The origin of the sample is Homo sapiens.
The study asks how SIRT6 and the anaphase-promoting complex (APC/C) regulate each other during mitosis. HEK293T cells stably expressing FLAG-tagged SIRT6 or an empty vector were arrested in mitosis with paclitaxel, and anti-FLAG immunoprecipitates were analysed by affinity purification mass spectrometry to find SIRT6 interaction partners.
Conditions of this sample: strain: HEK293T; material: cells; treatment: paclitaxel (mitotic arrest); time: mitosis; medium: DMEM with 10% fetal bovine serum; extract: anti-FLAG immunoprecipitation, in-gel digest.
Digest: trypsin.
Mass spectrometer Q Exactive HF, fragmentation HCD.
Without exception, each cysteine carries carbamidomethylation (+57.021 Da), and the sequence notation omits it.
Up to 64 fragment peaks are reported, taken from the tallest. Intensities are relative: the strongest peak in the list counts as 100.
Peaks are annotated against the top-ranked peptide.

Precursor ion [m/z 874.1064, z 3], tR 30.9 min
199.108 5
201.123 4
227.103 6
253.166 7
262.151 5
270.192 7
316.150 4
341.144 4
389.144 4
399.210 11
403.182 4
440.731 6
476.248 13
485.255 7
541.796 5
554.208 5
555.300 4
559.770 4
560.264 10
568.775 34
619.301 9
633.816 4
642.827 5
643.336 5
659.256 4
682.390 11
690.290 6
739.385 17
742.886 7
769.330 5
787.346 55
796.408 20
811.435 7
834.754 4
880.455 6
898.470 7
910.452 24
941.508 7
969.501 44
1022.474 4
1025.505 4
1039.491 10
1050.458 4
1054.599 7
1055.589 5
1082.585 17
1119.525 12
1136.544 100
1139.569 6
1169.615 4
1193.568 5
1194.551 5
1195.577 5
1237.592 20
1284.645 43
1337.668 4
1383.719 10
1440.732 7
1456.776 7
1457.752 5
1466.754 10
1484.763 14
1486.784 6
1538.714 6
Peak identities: 262.151 is y2 +SR, 399.210 is y3 +H, 555.300 is y5 +GV, 739.385 is y7 +PS, 796.408 is y8 +G, 910.452 is y9 +N, 1039.491 is y10 +E, 1136.544 is y11 +P, 568.775 is y11 2+, 1237.592 is y12 +T, 619.301 is y12 2+, 1538.714 is y15 +SDV, 270.192 is b2 +LR, 682.390 is b6, 811.435 is b7 +E, 898.470 is b8 +S, 969.501 is b9 +A, 485.255 is b9 2+, 1082.585 is b10 +I, 541.796 is b10 2+, 1169.615 is b11 +S, 1284.645 is b12 +D, 642.827 is b12 2+, 1383.719 is b13 +V, 1484.763 is b14 +T, 742.886 is b14 2+, 1022.474 is y10-NH3, 1119.525 is y11-NH3, 559.770 is y11-H2O 2+, 560.264 is y11-NH3 2+, 253.166 is b2-NH3, 880.455 is b8-H2O, 440.731 is b8-H2O 2+, 476.248 is b9-H2O 2+, 633.816 is b12-H2O 2+, 1466.754 is b14-H2O, 941.508 is a9, 199.108 is internal-TP, 201.123 is internal-SI, 227.103 is internal-PE, 316.150 is internal-SID, 341.144 is internal-PEN, 403.182 is internal-SDVT
Leading candidate: LRPSIDESAISDVTPENGPSGVHSR (prob. 99%)
PTMs: none
Mass error: +3.2 ppm
Intensity explained: 78%
Cleavages seen: 17 of 24
From protein: Zinc finger and BTB domain-containing protein 5 (ZBTB5, O15062)
Taxon: Homo sapiens